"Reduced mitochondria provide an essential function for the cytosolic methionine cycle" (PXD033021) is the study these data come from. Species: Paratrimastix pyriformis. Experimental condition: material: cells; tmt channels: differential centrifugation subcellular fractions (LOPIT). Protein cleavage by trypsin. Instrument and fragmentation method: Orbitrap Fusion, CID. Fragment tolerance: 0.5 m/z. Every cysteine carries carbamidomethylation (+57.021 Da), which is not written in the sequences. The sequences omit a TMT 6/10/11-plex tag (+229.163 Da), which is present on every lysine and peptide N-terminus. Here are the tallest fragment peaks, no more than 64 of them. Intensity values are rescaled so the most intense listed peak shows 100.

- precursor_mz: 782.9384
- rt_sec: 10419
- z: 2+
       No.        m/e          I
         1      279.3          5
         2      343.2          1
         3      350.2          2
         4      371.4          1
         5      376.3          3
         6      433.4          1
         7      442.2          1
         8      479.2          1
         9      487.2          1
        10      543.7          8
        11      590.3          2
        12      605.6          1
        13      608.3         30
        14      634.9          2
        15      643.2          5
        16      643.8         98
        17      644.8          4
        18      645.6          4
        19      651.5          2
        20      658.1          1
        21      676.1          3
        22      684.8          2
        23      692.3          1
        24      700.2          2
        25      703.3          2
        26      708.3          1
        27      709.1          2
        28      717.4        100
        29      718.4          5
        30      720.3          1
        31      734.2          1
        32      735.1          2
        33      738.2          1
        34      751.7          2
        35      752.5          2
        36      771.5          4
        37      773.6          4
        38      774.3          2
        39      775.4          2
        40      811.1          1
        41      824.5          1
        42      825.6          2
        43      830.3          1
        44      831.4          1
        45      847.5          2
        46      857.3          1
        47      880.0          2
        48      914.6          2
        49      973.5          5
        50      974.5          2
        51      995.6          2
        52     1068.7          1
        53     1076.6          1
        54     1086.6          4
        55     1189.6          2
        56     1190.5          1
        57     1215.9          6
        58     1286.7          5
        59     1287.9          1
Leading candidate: LITSEAELEAFL (0.90)
Formula: C69[13C]4H118N13[15N]O23
Calculated monoisotopic mass: 1563.8599 Da
Matched intensity: 17%
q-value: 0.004
Protein match: PUB domain-containing protein (PAPYR_6778, A0ABQ8UED5)
Neutral mass: 1563.862 Da
Specificity: one end was not made by the enzyme
Ions assigned: 279.3 y2; 773.6 b5; 973.5 b7; 1086.6 b8; 1215.9 b9; 608.3 b9^2; 1286.7 b10; 974.5 b7 13C; 1287.9 b10 13C